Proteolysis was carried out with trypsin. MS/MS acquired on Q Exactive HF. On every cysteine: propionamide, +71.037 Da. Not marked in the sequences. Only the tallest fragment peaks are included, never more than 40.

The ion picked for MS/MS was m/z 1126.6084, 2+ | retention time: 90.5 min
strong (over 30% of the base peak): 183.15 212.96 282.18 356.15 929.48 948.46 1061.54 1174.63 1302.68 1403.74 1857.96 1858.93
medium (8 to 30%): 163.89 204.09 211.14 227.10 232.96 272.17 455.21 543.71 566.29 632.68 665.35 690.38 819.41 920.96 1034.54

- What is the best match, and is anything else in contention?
  ALPLPEEVTQILEESSDLIR, near certain

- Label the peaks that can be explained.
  {"1857.96": "y16", "1403.74": "y12", "929.48": "y16^2", "282.18": "b3", "1061.54": "y9", "1174.63": "y10", "183.15": "internal-LP-28", "948.46": "y8", "1302.68": "y11", "819.41": "y7", "227.10": "internal-PE", "455.21": "internal-PEEV", "665.35": "internal-PLPEEV", "920.96": "y16-17^2", "1034.54": "y18^2", "211.14": "internal-LP", "690.38": "y6"}

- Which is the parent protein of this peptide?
  Elongation factor-like GTPase 1 (EFL1, A0AAA9TE99), residues 755 to 774.

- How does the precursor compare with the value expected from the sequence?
  Since the calculated m/z is 1126.6046, the error works out to +3.3 ppm.

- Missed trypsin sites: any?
  Zero missed sites.

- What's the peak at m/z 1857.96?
  mz=1857.96; ion=y16; description=the last 16 residues (PEEVTQILEESSDLIR), charge 1+